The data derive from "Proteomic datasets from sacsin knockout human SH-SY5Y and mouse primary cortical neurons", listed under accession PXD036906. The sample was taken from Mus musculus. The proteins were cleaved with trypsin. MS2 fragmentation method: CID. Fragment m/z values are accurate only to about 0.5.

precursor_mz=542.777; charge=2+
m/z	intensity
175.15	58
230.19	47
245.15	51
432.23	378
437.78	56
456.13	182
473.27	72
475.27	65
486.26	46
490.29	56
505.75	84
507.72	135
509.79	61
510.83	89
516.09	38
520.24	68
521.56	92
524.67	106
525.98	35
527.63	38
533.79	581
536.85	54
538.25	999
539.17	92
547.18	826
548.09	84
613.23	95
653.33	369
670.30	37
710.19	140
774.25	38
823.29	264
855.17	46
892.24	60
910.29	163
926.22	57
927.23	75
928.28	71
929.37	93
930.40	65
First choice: [+229.1629]-SDDYLSR
Conf.: 0.99
Close rivals: none close
Formula: C43[13C]4H74N11[15N]O17
Calculated monoisotopic mass: 1083.5399 Da
Explained intensity: 69%
Protein match: Rho GTPase-activating protein 23 (Arhgap23, Q69ZH9)
Organism: Mus musculus
Observed mass: 1083.539 Da
Marked peaks:
m/z 175.15: y1
m/z 245.15: y2-NH3
m/z 432.23: b2
m/z 520.24: y4-H2O
m/z 533.79: parent-H2O²⁺
m/z 538.25: y4
m/z 539.17: y4 iso1
m/z 547.18: b3
m/z 548.09: b3 iso1
m/z 653.33: y5
m/z 710.19: b4
m/z 823.29: b5
m/z 892.24: b6-H2O
m/z 910.29: b6